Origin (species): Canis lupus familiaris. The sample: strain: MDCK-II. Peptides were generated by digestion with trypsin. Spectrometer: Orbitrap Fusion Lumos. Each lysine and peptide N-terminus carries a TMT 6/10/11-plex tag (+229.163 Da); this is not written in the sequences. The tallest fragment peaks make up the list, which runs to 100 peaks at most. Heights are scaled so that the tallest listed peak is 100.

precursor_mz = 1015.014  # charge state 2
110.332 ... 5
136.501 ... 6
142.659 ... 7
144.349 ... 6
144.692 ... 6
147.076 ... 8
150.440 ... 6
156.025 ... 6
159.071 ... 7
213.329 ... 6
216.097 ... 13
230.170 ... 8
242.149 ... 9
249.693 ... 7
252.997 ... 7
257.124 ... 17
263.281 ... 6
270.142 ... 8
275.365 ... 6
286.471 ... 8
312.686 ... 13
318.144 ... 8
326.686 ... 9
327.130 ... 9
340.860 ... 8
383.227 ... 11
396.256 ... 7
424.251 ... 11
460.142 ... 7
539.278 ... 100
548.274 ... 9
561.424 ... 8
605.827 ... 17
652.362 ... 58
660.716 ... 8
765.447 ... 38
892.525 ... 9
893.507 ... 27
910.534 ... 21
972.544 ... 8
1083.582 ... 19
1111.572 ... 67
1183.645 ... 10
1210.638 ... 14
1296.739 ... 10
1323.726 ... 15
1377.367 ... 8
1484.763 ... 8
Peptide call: GHDILQW[Dioxidation]VLQTDSQQ
Certainty: 0.90
Mods: dioxidation on W7
Monoisotopic mass: 2028.0115 Da
Share of listed intensity explained: 63%
Order taken from the database: G1-H2, Q10-Q14
Peak labels:
mz,ion
539.278,b3
1111.572,b7
652.362,b4
765.447,b5
893.507,b6
1083.582,a7
257.124,y2-H2O
605.827,b8++
1323.726,b9
1210.638,b8
216.097,int(SQ)
424.251,b2
242.149,int(LQ)
230.170,tag ion
318.144,int(W[Dioxidation]V)
147.076,y1
396.256,a2